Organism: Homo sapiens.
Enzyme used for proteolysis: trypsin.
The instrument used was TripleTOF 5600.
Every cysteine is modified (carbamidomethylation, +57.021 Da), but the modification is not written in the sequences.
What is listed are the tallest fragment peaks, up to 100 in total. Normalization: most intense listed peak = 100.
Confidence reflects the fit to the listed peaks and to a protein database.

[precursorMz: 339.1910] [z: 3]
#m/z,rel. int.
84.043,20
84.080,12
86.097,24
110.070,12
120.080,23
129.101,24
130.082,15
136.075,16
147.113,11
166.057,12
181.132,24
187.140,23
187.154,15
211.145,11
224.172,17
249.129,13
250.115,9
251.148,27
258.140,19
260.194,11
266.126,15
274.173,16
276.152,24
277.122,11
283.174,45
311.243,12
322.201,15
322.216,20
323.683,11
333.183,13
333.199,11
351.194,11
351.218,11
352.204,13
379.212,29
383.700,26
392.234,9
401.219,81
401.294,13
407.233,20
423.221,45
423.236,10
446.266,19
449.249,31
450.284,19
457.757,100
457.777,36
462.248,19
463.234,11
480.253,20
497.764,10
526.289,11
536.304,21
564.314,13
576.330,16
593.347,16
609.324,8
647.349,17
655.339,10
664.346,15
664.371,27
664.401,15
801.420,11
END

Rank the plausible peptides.
TLHQIFEK
ID confidence: 99%
Other candidates: nothing close

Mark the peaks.
E-H2O immonium = 84.043, K-NH3 immonium = 84.080, L/I immonium = 86.097, H immonium = 110.070, F immonium = 120.080, y(1)-H2O = 129.101, y(1) = 147.113, a(2) = 187.140, internal-LH = 251.148, y(2)-H2O = 258.140, internal-HQ = 266.126, y(2) = 276.152, y(5)-H2O++ = 323.683, parent-H2O+++ = 333.183, b(3) = 352.204, y(6)++ = 401.219, y(3) = 423.221, y(7)-NH3++ = 449.249, y(7)++ = 457.757, b(4)-H2O = 462.248, b(4)-NH3 = 463.234, b(4) = 480.253, y(4) = 536.304, b(5) = 593.347, y(5)-NH3 = 647.349, y(5) = 664.371, y(6) = 801.420

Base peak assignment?
m/z 457.757, ion y(7)++, the last 7 residues (LHQIFEK), charge 2+.